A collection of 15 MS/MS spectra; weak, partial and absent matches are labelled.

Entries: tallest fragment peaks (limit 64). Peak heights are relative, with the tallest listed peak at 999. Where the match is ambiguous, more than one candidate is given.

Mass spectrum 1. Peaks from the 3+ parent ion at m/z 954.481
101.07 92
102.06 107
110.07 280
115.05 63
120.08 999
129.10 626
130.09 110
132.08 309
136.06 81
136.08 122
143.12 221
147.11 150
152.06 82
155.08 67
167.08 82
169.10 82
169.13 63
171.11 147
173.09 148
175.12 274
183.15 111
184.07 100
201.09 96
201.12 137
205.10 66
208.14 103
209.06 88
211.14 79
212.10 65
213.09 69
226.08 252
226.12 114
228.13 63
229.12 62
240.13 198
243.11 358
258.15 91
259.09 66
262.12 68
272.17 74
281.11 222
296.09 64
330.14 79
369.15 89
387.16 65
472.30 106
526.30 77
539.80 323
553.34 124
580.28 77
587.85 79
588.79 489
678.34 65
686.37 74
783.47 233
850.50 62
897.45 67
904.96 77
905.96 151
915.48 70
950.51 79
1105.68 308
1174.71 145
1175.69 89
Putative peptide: NQSGISSSATEGPVGSKS(+79.97)PPKPLTPSIR selected as M+2 90%
Formula: C118H200N35O45P
Protein's organism: Neurospora crassa
Order not shown by the fragments: N1-Q2, I5-S18, P19-K21, P22-T24, P25-I27
Peak labels: [(101.07, "Q immonium"), (102.06, "E immonium"), (175.12, "y1"), (226.08, "b2-NH3"), (228.13, "y4-NH3++"), (240.13, "int SGI-H2O"), (243.11, "b2"), (258.15, "int SGI"), (330.14, "b3"), (369.15, "b4-H2O"), (387.16, "b4"), (472.30, "y4"), (553.34, "y10++"), (587.85, "y11-H3PO4++"), (783.47, "y7"), (850.50, "y17-H3PO4++"), (1105.68, "y10"), (1174.71, "y11-H3PO4")]

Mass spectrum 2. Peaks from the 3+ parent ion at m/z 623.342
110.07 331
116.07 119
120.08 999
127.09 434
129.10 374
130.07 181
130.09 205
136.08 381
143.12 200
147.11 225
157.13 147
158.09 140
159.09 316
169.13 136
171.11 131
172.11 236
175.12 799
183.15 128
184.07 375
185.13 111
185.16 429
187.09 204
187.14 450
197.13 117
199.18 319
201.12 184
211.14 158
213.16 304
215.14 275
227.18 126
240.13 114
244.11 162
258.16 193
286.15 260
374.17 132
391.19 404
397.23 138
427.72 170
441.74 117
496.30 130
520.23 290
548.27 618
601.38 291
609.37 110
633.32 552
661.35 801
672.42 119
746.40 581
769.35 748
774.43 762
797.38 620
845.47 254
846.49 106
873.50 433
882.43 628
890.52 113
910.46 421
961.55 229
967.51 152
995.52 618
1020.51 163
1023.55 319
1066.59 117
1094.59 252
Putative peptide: no peptide assigned

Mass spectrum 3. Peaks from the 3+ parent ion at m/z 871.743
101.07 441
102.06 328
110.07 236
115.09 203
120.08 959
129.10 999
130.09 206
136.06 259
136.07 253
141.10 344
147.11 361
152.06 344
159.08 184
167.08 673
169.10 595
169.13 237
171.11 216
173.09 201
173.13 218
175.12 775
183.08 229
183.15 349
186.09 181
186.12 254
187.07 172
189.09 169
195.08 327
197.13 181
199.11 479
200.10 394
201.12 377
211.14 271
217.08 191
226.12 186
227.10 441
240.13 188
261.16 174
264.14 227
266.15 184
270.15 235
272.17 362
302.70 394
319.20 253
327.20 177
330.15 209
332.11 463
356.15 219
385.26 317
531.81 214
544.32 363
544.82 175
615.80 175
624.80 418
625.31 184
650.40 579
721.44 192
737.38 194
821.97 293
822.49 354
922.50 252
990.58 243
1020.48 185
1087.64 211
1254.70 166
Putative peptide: SEDIS(+79.97)PMTMPATPSPPATAPPAIPR selected as M+1 50%; SEDISPMTMPAT(+79.97)PSPPATAPPAIPR selected as M+1 15%; SEDISPMTMPATPS(+79.97)PPATAPPAIPR selected as M+1 10%; SEDISPMT(+79.97)MPATPSPPATAPPAIPR selected as M+1 5%
The fragments leave the site open.
Protein's organism: Neurospora crassa
Peak labels under the best match: [(102.06, "E immonium"), (175.12, "y1"), (189.09, "a2"), (217.08, "b2"), (266.15, "int PPA"), (270.15, "int PAT"), (272.17, "y2"), (330.15, "int PMT"), (332.11, "b3"), (385.26, "y3"), (544.32, "y11++"), (650.40, "y6"), (721.44, "y7"), (822.49, "y8"), (990.58, "y10"), (1087.64, "y11"), (1254.70, "y13-NH3")]

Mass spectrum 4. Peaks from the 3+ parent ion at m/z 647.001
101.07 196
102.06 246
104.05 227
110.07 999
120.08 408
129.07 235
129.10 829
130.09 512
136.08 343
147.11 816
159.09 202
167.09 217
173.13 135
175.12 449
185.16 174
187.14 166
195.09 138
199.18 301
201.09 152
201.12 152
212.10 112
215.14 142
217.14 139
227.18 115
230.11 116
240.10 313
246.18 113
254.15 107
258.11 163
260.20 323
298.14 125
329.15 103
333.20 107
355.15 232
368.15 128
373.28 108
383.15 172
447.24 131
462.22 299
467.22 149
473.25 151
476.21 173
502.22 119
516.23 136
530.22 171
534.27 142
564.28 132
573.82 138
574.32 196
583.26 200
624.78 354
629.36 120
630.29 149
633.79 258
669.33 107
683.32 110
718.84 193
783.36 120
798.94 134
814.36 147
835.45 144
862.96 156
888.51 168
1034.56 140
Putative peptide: MGGHFVQGHVDTVAEIIK selected as M+1 99%
Formula: C86H136N24O25S
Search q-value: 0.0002
Protein's organism: Neurospora crassa
Order not shown by the fragments: M1-H4, V6-G8
Peak labels: [(101.07, "Q immonium"), (102.06, "E immonium"), (104.05, "M immonium"), (110.07, "H immonium"), (120.08, "F immonium"), (129.10, "y1-H2O"), (130.09, "y1-NH3"), (147.11, "y1"), (173.13, "int TV-CO"), (187.14, "y3++"), (199.18, "int II-CO"), (201.09, "int AE"), (201.12, "int TV"), (227.18, "int II"), (260.20, "y2"), (355.15, "a4"), (373.28, "y3"), (383.15, "b4"), (476.21, "b9++"), (502.22, "a5"), (530.22, "b5"), (583.26, "b11++"), (624.78, "b12-H2O++"), (633.79, "b12++"), (683.32, "b13++"), (718.84, "b14++"), (783.36, "b15++"), (814.36, "b8"), (888.51, "y8")]

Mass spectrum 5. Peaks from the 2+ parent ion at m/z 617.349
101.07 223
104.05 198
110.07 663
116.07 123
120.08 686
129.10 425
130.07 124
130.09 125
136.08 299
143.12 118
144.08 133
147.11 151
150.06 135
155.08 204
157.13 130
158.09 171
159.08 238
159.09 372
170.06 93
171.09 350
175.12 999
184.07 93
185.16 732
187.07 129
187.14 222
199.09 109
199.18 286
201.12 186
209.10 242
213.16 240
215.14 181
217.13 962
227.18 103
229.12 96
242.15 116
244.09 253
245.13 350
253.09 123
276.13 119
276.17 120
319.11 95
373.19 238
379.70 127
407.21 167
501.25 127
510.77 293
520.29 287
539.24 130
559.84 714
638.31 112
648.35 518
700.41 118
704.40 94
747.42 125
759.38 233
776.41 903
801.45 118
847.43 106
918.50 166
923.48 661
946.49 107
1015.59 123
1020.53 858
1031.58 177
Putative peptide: VLPFQQLMTR selected as M+1 99%
Formula: C56H93N15O14S
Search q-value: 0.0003
Protein's organism: Neurospora crassa
Order not shown by the fragments: V1-L2
Peak labels: [(101.07, "Q immonium"), (104.05, "M immonium"), (120.08, "F immonium"), (158.09, "y1-NH3"), (175.12, "y1"), (185.16, "a2"), (213.16, "b2"), (217.13, "int PF-CO"), (242.15, "int QL"), (245.13, "int PF"), (276.13, "int FQ"), (276.17, "y2"), (373.19, "int PFQ"), (379.70, "y6-H2O++"), (407.21, "y3"), (501.25, "int PFQQ"), (510.77, "y8++"), (520.29, "y4"), (648.35, "y5"), (759.38, "y6-NH3"), (776.41, "y6"), (923.48, "y7"), (1020.53, "y8")]

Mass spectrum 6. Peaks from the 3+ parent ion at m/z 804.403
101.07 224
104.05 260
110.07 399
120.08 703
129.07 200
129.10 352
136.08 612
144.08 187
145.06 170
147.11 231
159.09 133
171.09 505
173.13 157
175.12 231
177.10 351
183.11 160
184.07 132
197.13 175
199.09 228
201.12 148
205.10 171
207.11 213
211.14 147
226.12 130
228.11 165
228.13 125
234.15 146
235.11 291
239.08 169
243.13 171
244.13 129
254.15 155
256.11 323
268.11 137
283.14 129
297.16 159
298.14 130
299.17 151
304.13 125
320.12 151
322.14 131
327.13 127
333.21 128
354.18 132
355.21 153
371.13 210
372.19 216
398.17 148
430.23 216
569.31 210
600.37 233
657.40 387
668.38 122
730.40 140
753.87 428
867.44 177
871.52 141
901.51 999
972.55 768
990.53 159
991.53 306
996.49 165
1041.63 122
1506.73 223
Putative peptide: GANGVAYASLPDNAIEHFVEHAK selected as M+1 65%; GAN(+0.98)GVAYASLPDNAIEHFVEHAK 25%
The 1 Da shift has two readings: isotope or deamidation.
Protein's organism: Neurospora crassa
Peak labels under the best match: [(101.07, "a2"), (110.07, "H immonium"), (120.08, "F immonium"), (129.07, "b2"), (129.10, "y1-H2O"), (136.08, "Y immonium"), (147.11, "y1"), (201.12, "y2-NH3"), (228.13, "int GVA"), (299.17, "int NAI"), (304.13, "int YAS-H2O"), (322.14, "int YAS"), (355.21, "y3"), (398.17, "int PDNA"), (753.87, "y13++"), (867.44, "y7"), (996.49, "y8"), (1506.73, "y13")]

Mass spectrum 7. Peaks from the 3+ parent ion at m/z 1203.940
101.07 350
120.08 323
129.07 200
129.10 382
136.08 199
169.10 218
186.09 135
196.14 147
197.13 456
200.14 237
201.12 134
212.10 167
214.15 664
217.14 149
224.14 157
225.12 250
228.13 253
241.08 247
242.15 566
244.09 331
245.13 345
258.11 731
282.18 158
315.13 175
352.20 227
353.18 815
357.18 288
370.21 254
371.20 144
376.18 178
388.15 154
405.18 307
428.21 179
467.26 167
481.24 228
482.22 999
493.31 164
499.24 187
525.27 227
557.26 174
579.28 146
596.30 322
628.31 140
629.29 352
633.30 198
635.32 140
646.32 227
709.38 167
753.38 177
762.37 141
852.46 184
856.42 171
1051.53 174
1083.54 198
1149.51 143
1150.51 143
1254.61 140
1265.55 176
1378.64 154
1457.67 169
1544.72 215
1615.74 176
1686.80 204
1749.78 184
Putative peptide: QIQEFIDLNPALANELLAASGSSGTTDVMEAFKK selected as M+1 75%; QIQEFIDLNPALAN(+0.98)ELLAASGSSGTTDVMEAFKK 10%
The 1 Da shift has two readings: isotope or deamidation.
Protein's organism: Neurospora crassa
Peak labels under the best match: [(101.07, "a1"), (120.08, "F immonium"), (129.10, "y1-H2O"), (169.10, "int PA"), (186.09, "int AN"), (200.14, "int LN-CO"), (212.10, "int NP"), (214.15, "a2"), (224.14, "b2-H2O"), (225.12, "b2-NH3"), (228.13, "int LN"), (242.15, "b2"), (244.09, "int NE"), (258.11, "int QE"), (282.18, "int PAL"), (315.13, "int ANE"), (352.20, "b3-H2O"), (353.18, "b3-NH3"), (357.18, "int NEL"), (370.21, "b3"), (376.18, "int FID"), (405.18, "int QEF"), (428.21, "int LANE"), (467.26, "int PALAN"), (481.24, "b4-H2O"), (482.22, "b4-NH3"), (493.31, "y4"), (499.24, "b4"), (596.30, "int PALANE"), (628.31, "b5-H2O"), (629.29, "b5-NH3"), (646.32, "b5"), (753.38, "y6"), (852.46, "y7"), (856.42, "b7-H2O"), (1051.53, "y9-NH3"), (1083.54, "b9-H2O"), (1457.67, "y14"), (1544.72, "y15"), (1615.74, "y16"), (1686.80, "y17")]

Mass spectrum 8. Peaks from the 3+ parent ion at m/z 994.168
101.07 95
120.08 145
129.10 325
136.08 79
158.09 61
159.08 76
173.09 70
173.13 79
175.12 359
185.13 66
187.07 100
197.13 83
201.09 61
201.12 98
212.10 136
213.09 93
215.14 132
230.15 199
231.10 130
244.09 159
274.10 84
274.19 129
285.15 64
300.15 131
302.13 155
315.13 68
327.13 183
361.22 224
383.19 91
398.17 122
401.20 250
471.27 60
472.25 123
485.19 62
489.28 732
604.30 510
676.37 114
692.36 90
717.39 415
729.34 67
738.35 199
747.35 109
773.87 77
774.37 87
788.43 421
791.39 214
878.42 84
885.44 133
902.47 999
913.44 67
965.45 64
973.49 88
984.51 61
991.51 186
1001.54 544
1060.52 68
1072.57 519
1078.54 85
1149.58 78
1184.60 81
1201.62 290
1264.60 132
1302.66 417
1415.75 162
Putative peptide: ADITKFDSLSADQTALTEAVNALDQSVR selected as M+1 98%
Formula: C126H207N35O48
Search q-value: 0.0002
Protein's organism: Neurospora crassa
Order not shown by the fragments: A1-D2, K5-F6, Q13-T14
Peak labels: [(101.07, "Q immonium"), (120.08, "F immonium"), (158.09, "y1-NH3"), (159.08, "a2"), (173.09, "int TA"), (173.13, "int SL-CO"), (175.12, "y1"), (185.13, "int AL"), (187.07, "b2"), (197.13, "int IT-H2O"), (201.09, "int EA"), (201.12, "int SL"), (213.09, "int TE-H2O"), (215.14, "int IT"), (230.15, "int TK"), (231.10, "int TE"), (244.09, "int DQ"), (274.10, "int SAD"), (274.19, "y2"), (285.15, "int AVN"), (300.15, "b3"), (302.13, "int TEA"), (315.13, "int ADQ"), (361.22, "y3"), (383.19, "b4-H2O"), (401.20, "b4"), (471.27, "y4-H2O"), (472.25, "y4-NH3"), (489.28, "y4"), (604.30, "y5"), (676.37, "b6"), (717.39, "y6"), (738.35, "b14-H2O++"), (747.35, "b14++"), (773.87, "b15-H2O++"), (774.37, "b7-NH3"), (788.43, "y7"), (791.39, "b7"), (878.42, "b8"), (885.44, "y8-NH3"), (902.47, "y8"), (973.49, "b9-H2O"), (984.51, "y9-NH3"), (991.51, "b9"), (1001.54, "y9"), (1072.57, "y10"), (1078.54, "b10"), (1149.58, "b11"), (1184.60, "y11-NH3"), (1201.62, "y11"), (1264.60, "b12"), (1302.66, "y12"), (1415.75, "y13")]

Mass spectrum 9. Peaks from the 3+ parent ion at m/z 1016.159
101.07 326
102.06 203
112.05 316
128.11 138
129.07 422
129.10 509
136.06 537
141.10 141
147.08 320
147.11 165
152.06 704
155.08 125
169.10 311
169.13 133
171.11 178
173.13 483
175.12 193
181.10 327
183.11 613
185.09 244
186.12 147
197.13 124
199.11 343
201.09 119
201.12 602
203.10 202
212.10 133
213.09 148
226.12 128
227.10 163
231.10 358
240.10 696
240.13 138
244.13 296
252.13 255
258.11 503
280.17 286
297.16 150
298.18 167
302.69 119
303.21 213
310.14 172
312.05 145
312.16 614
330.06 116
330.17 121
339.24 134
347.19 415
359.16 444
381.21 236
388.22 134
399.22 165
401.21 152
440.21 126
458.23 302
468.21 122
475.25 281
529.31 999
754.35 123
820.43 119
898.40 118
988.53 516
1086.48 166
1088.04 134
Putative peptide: VTEQPTVTTGPETTTTTTLSTSTT(+79.97)PERK selected as M+1 50%; VTEQPTVTTGPETTTTTTLSTS(+79.97)TTPERK selected as M+1 20%; VTEQPTVTTGPETTTTTTLSTST(+79.97)TPERK selected as M+1 10%; VTEQPTVTTGPETTTTTTLS(+79.97)TSTTPERK selected as M+1 5%
The fragments leave the site open.
Protein's organism: Neurospora crassa
Peak labels under the best match: [(101.07, "Q immonium"), (102.06, "E immonium"), (129.10, "y1-H2O"), (147.11, "y1"), (173.13, "a2"), (183.11, "b2-H2O"), (201.12, "b2"), (280.17, "int PTV-H2O"), (298.18, "int PTV"), (303.21, "y2"), (312.16, "b3-H2O"), (330.17, "b3"), (359.16, "int TEQ"), (399.22, "int PTVT"), (440.21, "b4-H2O"), (458.23, "b4"), (529.31, "y4"), (898.40, "y7"), (1086.48, "y9")]

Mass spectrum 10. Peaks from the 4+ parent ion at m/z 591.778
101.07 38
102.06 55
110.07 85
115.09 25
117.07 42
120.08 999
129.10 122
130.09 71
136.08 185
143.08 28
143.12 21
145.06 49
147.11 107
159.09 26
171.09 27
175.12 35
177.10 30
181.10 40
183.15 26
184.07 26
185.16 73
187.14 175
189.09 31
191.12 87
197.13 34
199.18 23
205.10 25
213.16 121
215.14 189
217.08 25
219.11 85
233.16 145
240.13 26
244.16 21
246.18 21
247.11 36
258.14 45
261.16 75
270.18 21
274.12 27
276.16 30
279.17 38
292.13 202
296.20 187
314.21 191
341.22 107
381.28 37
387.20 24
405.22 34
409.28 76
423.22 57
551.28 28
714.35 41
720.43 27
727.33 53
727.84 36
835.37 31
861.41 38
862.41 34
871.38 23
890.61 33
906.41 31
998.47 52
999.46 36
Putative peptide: SGFLFAASEFGNHHFYQFEK selected as M+1 99%
Formula: C113H147N27O30
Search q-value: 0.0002
Order not shown by the fragments: S1-G2, S8-E9, F10-H13
Peak labels: [(101.07, "Q immonium"), (102.06, "E immonium"), (110.07, "H immonium"), (115.09, "int AA-CO"), (117.07, "a2"), (120.08, "F immonium"), (129.10, "y1-H2O"), (130.09, "y1-NH3"), (136.08, "Y immonium"), (143.08, "int AA"), (145.06, "b2"), (147.11, "y1"), (177.10, "int GF-CO"), (189.09, "int SE-CO"), (191.12, "int FA-CO"), (205.10, "int GF"), (217.08, "int SE"), (219.11, "int FA"), (233.16, "int FL-CO"), (258.14, "y2-H2O"), (261.16, "int FL"), (274.12, "b3-H2O"), (276.16, "y2"), (292.13, "b3"), (387.20, "b4-H2O"), (405.22, "b4"), (423.22, "y3"), (551.28, "y4"), (714.35, "y5"), (727.33, "y11++"), (835.37, "y13++"), (861.41, "y6"), (906.41, "y15++"), (998.47, "y7")]

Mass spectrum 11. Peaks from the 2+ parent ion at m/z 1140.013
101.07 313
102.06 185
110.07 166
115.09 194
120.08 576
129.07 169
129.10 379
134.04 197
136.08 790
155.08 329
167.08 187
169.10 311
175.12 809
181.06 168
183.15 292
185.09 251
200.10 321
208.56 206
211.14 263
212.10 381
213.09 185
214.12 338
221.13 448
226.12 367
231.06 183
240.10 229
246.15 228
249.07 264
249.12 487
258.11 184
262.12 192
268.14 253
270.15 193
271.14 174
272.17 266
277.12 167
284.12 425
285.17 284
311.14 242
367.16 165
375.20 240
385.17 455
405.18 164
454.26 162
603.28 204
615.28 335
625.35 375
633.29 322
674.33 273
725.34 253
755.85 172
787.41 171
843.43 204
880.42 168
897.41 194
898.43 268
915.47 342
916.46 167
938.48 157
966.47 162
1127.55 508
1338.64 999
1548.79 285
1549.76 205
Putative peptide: TFLS(+79.97)SDPLPNPDQLANNEAR 50%; TFLSS(+79.97)DPLPNPDQLANNEAR 45%
The fragments leave the site open.
Protein's organism: Neurospora crassa
Peak labels under the best match: [(101.07, "Q immonium"), (102.06, "E immonium"), (120.08, "F immonium"), (175.12, "y1"), (221.13, "a2"), (246.15, "y2"), (249.12, "b2"), (375.20, "y3"), (603.28, "y5"), (633.29, "b6-H3PO4"), (674.33, "y6"), (787.41, "y7"), (843.43, "b8-H3PO4"), (898.43, "y8-NH3"), (915.47, "y8"), (1127.55, "y10"), (1338.64, "y12"), (1548.79, "y14")]

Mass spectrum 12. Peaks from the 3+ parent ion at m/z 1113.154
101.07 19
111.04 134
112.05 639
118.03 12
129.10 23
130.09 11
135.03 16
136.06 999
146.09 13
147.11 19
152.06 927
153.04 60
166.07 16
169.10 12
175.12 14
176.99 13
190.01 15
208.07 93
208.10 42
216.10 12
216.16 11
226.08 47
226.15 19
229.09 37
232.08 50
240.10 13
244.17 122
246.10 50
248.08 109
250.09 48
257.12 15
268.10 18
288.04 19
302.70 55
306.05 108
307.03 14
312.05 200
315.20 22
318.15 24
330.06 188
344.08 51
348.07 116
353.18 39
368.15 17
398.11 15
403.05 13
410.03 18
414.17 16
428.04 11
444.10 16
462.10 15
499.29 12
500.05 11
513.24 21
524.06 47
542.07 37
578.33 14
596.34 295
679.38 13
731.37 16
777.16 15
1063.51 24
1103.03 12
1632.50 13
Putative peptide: ANNNVNNNAGNNSATQSQQQQSTSST(+79.97)PPSAPK selected as M+1 65%; ANNNVNNNAGNNSATQSQQQQSTSS(+79.97)TPPSAPK selected as M+1 10%; ANNNVNNNAGNNSATQSQQQQSTS(+79.97)STPPSAPK selected as M+1 5%
The fragments leave the site open.
Peak labels under the best match: [(101.07, "Q immonium"), (129.10, "y1-H2O"), (130.09, "y1-NH3"), (147.11, "y1"), (226.15, "y2-H2O"), (244.17, "y2"), (315.20, "y3"), (414.17, "b4"), (499.29, "y5"), (513.24, "b5"), (578.33, "y6-H2O"), (596.34, "y6"), (679.38, "y7-H3PO4")]

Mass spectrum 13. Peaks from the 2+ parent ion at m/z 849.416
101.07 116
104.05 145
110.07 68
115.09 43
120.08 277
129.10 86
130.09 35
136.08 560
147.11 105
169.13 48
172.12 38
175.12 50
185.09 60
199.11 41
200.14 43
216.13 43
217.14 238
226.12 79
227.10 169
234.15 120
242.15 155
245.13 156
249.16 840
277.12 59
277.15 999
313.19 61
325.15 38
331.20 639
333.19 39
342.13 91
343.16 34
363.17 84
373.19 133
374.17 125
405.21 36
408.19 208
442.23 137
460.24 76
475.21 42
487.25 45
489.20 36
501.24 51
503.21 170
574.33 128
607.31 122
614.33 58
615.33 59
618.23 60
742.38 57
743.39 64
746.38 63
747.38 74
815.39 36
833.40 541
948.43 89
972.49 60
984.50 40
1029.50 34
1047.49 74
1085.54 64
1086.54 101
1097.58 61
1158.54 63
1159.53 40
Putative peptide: YLMLQVDPEFEPSK selected as M+2 65%; YLMLQ(+0.98)VDPEFEPSK selected as M+1 30%
The 1 Da shift has two readings: isotope or deamidation.
Protein's organism: Neurospora crassa
Peak labels under the best match: [(101.07, "Q immonium"), (104.05, "M immonium"), (120.08, "F immonium"), (129.10, "y1-H2O"), (130.09, "y1-NH3"), (136.08, "Y immonium"), (147.11, "y1"), (185.09, "int PS"), (199.11, "int PE-CO"), (216.13, "y2-H2O"), (217.14, "int LM-CO"), (227.10, "int PE"), (234.15, "y2"), (242.15, "int LQ"), (245.13, "int LM"), (249.16, "a2"), (277.12, "int EF"), (277.15, "b2"), (313.19, "y3-H2O"), (331.20, "y3"), (342.13, "int DPE"), (343.16, "int QVD"), (373.19, "int MLQ"), (374.17, "int PEF"), (408.19, "b3"), (442.23, "y4-H2O"), (460.24, "y4"), (489.20, "int DPEF"), (503.21, "int PEFE"), (607.31, "y5"), (815.39, "y7-H2O"), (833.40, "y7"), (948.43, "y8"), (1047.49, "y9"), (1158.54, "y10-NH3")]

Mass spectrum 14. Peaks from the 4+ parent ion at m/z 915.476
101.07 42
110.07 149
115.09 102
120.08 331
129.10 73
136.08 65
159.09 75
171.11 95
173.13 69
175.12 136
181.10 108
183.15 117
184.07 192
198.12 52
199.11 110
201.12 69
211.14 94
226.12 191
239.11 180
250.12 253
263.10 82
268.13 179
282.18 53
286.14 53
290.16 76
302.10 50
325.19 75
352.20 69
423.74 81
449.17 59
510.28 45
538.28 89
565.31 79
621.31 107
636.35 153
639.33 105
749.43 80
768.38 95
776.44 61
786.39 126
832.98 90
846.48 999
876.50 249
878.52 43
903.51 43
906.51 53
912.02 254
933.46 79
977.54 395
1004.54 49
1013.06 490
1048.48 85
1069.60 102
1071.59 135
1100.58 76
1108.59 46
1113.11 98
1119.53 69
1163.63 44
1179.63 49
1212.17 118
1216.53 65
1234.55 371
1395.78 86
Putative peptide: HTLWTFFDADPTSIAMASLRPLNPQPLAYVQR selected as M+2 99%
Formula: C168H254N44O46S
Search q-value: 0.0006
Protein's organism: Neurospora crassa
Order not shown by the fragments: H1-T2, P21-N23, P24-Q25, Y29-Q31
Peak labels: [(101.07, "Q immonium"), (110.07, "H immonium"), (120.08, "F immonium"), (136.08, "Y immonium"), (159.09, "W immonium"), (171.11, "int PT-CO"), (173.13, "int SI-CO"), (175.12, "y1"), (181.10, "int PT-H2O"), (183.15, "int PL-CO"), (198.12, "int PQ-CO"), (199.11, "int PT"), (201.12, "int SI"), (211.14, "int PL"), (226.12, "int PQ"), (239.11, "b2"), (263.10, "int FD"), (268.13, "int PTS-H2O"), (282.18, "int PLA"), (286.14, "int PTS"), (302.10, "int DAD"), (325.19, "int PLN"), (352.20, "b3"), (423.74, "y7++"), (449.17, "int FDAD"), (510.28, "a4"), (538.28, "b4"), (565.31, "y4"), (621.31, "b5-H2O"), (636.35, "y5"), (639.33, "b5"), (749.43, "y6"), (768.38, "b6-H2O"), (776.44, "y13++"), (786.39, "b6"), (832.98, "y14++"), (846.48, "y7"), (876.50, "y15++"), (903.51, "y16-NH3++"), (912.02, "y16++"), (933.46, "b7"), (977.54, "y17++"), (1004.54, "y18-NH3++"), (1013.06, "y18++"), (1048.48, "b8"), (1069.60, "y19++"), (1071.59, "y9"), (1113.11, "y20++"), (1119.53, "b9"), (1163.63, "y21++"), (1212.17, "y22++"), (1234.55, "b10"), (1395.78, "y12")]

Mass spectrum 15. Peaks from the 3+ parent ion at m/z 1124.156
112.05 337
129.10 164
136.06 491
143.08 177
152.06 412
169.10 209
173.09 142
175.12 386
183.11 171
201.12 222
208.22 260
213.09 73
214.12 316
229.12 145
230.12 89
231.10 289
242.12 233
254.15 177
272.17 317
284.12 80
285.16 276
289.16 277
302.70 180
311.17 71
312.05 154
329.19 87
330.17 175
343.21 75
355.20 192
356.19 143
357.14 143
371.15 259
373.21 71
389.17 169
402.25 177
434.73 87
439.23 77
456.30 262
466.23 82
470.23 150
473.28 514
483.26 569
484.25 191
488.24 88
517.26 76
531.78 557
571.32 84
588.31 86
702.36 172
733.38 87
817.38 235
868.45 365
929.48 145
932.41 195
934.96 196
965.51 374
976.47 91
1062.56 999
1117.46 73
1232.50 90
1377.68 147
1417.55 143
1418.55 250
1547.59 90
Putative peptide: AAAAATQMS(+79.97)S(+79.97)KPDNSTATQSGGNPPPAEDLAPR selected as M+1 10%; AAAAATQMS(+79.97)SKPDNS(+79.97)TATQSGGNPPPAEDLAPR selected as M+1 10%; AAAAATQMS(+79.97)SKPDNSTAT(+79.97)QSGGNPPPAEDLAPR selected as M+1 10%; AAAAATQMSS(+79.97)KPDNS(+79.97)TATQSGGNPPPAEDLAPR selected as M+1 5%
The fragments leave the site open.
Peak labels under the best match: [(143.08, "b2"), (175.12, "y1"), (214.12, "b3"), (272.17, "y2"), (285.16, "b4"), (343.21, "y3"), (356.19, "b5"), (434.73, "y8++"), (439.23, "b6-H2O"), (456.30, "y4"), (483.26, "y9++"), (531.78, "y10++"), (571.32, "y5"), (868.45, "y8"), (965.51, "y9"), (1062.56, "y10"), (1377.68, "y14")]

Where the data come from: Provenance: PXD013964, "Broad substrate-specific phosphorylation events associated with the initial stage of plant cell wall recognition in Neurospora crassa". The sample was prepared from Neurospora crassa. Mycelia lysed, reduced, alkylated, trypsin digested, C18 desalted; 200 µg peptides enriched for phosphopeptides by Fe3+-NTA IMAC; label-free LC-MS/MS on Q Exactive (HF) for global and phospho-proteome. The proteins underwent trypsin digestion.